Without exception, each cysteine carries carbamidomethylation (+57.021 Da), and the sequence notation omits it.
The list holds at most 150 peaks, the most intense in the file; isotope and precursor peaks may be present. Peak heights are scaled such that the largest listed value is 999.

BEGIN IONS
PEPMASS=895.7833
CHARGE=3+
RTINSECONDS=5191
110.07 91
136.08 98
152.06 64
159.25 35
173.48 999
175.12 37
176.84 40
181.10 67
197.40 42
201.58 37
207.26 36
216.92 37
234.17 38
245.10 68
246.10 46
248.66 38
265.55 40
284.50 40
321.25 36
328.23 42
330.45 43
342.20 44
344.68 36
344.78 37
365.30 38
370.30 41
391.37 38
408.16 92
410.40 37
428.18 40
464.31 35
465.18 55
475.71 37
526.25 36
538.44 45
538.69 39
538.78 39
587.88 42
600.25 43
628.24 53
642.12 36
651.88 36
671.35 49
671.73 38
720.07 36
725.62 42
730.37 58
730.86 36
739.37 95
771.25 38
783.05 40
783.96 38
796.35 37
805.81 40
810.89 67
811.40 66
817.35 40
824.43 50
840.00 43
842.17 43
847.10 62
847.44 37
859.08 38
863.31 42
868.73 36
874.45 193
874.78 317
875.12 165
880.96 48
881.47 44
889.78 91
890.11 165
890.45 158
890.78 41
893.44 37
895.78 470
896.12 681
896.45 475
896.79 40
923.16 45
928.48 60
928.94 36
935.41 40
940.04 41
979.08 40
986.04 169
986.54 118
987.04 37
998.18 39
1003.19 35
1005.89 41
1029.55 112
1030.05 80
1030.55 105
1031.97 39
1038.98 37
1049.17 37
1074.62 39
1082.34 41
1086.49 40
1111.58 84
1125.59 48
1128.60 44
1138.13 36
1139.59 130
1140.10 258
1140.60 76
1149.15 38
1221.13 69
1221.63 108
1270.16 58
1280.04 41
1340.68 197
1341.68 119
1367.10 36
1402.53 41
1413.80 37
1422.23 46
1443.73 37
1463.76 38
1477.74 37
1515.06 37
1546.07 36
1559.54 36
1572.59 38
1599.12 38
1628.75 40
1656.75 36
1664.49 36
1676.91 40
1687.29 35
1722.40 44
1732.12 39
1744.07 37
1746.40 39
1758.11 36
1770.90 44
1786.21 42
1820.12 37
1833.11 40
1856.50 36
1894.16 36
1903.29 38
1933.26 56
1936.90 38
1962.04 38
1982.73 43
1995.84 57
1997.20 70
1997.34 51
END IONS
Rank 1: M(+15.99)PYGYSPLLVAHPDTVSNQPEVVR, firm
Mods: oxidation on M1 | Molecular formula: C120H185N31O37S | Calculated mass: 2684.3268 Da | Precursor error: +0.5 ppm | Bond coverage: 12 of 23 | Protein's organism: Chlamydomonas reinhardtii
Ions assigned:
896.12,precursor^3 iso1
896.45,precursor^3 iso2
895.78,precursor^3
874.78,precursor-64^3 iso1
1140.10,y21^2 iso1
1340.68,y12
874.45,precursor-64^3
986.04,y18^2
890.11,precursor-17^3
875.12,precursor-64^3 iso2
890.45,precursor-17^3 iso1
1139.59,y21^2
1341.68,y12 iso1
986.54,y18^2 iso1
1029.55,y19^2
1221.63,y22^2 iso1
1030.55,y19^2 iso2
136.08,imm(Y)
739.37,y13^2
408.16,b3
889.78,precursor-18^3
110.07,imm(H)
1030.05,y19^2 iso1
1140.60,y21^2 iso2
1221.13,y22^2
245.10,b2
181.10,b2-64
928.48,y8
730.37,y13-18^2
465.18,b4
628.24,b5
824.43,y15^2
880.96,y16^2
881.47,y16^2 iso1
1128.60,y10
600.25,a5
890.78,precursor-17^3 iso2
896.79,precursor^3 iso3
175.12,y1
1477.74,y13
987.04,y18^2 iso2
730.86,y13-17^2

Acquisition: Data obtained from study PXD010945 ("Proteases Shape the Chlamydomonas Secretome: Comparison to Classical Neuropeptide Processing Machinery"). Material from Chlamydomonas reinhardtii was analysed. Sample conditions: material: soluble secretome of mating gametes; extract: SDS-PAGE gel slice, tryptic digest. Protease used: trypsin. Recorded with HCD fragmentation (instrument: Orbitrap Fusion).